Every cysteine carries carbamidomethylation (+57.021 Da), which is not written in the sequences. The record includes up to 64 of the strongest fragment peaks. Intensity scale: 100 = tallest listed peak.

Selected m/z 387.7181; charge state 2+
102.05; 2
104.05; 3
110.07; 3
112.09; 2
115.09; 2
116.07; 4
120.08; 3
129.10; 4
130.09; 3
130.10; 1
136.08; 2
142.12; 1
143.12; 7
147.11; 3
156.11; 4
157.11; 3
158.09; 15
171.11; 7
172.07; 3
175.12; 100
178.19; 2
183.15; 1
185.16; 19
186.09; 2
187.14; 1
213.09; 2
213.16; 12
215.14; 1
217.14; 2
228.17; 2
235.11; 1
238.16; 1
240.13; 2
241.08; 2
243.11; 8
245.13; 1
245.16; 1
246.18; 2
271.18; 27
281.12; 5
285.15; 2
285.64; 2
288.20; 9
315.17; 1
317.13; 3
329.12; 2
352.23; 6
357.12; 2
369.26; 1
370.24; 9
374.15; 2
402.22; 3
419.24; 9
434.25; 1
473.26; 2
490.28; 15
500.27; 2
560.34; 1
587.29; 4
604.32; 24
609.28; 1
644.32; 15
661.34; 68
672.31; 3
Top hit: LGNAMLR, probability 99%
Molecular formula: C32H59N11O9S | Theoretical neutral mass: 773.4218 Da | Explained intensity: 74% | Bond coverage: 6 of 6 | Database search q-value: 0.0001 | Precursor neutral mass: 773.422 Da
Peak assignments:
175.12,y1
661.34,y6
271.18,y2-NH3
604.32,y5
644.32,y6-NH3
490.28,y4
158.09,y1-NH3
419.24,y3
288.20,y2
243.11,internal GNA
143.12,a2
171.11,b2
587.29,y5-NH3
172.07,internal GN
104.05,immonium M
402.22,y3-NH3
317.13,internal NAM
157.11,y1-H2O
112.09,immonium R-NH3
374.15,internal GNAM
186.09,internal NA
217.14,internal ML-CO
285.15,b3
473.26,y4-NH3
245.13,internal ML

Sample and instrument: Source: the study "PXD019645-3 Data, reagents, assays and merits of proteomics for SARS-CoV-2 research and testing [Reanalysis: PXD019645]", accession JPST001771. Recorded for this sample: material: cells. Proteolytic enzyme: trypsin. Acquired on Orbitrap Fusion Lumos.